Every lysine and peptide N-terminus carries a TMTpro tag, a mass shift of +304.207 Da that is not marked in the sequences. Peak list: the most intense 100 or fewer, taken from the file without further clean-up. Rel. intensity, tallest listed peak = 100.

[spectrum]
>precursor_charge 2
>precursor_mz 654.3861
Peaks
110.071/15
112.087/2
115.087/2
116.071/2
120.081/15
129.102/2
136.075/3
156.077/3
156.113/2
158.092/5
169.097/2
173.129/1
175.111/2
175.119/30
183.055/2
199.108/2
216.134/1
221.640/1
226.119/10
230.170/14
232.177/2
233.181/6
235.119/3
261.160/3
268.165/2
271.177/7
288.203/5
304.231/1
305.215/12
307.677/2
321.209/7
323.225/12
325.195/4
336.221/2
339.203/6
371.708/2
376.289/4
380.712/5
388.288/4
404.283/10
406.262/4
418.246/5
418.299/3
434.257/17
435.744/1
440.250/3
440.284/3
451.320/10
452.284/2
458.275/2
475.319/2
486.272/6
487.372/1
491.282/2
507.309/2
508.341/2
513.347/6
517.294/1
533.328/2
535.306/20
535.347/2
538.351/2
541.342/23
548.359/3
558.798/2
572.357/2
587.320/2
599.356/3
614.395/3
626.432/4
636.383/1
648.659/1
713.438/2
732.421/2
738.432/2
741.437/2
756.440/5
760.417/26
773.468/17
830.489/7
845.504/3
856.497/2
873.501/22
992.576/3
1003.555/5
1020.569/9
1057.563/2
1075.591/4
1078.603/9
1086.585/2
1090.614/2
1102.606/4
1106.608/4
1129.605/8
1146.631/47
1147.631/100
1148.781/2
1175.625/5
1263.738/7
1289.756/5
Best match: ETPQLFLR - secure
Chemical formula: C54[13C]7H99N13[15N]2O16; Mass error: +0.5 ppm; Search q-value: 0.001; Protein match: Krev interaction trapped protein 1 (Krit1, Q6S5J6); Protein's organism: Mus musculus; Observed mass: 1306.758 Da; Residues the ladder does not order: P3-Q4
Marked peaks:
  112.09 imm R-NH3
  120.08 imm F
  158.09 y1-NH3
  175.12 y1
  271.18 y2-NH3
  288.20 y2
  305.22 whole tag
  339.20 internal PQL
  406.26 a1
  418.25 y3-NH3
  434.26 b1
  440.25 internal TPQL
  486.27 internal PQLF
  507.31 a2
  517.29 b2-H2O
  535.31 b2
  548.36 y4
  599.36 internal PQLFL
  732.42 a4
  756.44 y6-NH3
  760.42 b4
  773.47 y6
  845.50 a5
  856.50 y7-H2O
  873.50 b5
  992.58 a6
  1020.57 b6

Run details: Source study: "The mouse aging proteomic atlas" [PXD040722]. The origin of the sample is Mus musculus. Conditions of this sample: strain: C57BL/6J; genotype: wild type; mixed in run: ages 6, 15, 24 and 30 months. Enzyme used for proteolysis: trypsin. These spectra were measured on Orbitrap Fusion Lumos.